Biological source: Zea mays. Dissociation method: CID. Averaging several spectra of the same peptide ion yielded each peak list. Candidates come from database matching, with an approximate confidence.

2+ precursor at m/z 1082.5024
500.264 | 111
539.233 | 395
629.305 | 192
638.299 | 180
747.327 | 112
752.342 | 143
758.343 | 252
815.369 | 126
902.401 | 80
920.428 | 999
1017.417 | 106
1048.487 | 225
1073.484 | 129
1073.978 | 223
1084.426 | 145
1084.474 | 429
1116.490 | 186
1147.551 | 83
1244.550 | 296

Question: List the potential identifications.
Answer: ALSDLEEGSDVQPANVGFC(+57.02)R [confident, 99%]

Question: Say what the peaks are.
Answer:
- 500.26: b5
- 539.23: y4
- 629.31: b6
- 638.30: y5
- 752.34: y6
- 758.34: b7
- 815.37: b8
- 902.40: b9
- 920.43: y8
- 1017.42: b10
- 1048.49: y9
- 1073.48: precursor-H2O^2
- 1073.98: precursor-NH3^2
- 1116.49: b11
- 1147.55: y10
- 1244.55: b12

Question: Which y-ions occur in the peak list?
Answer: y4, y5, y6, y8, y9 and y10.

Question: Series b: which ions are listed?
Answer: b5, b6, b7, b8, b9, b10, b11 and b12.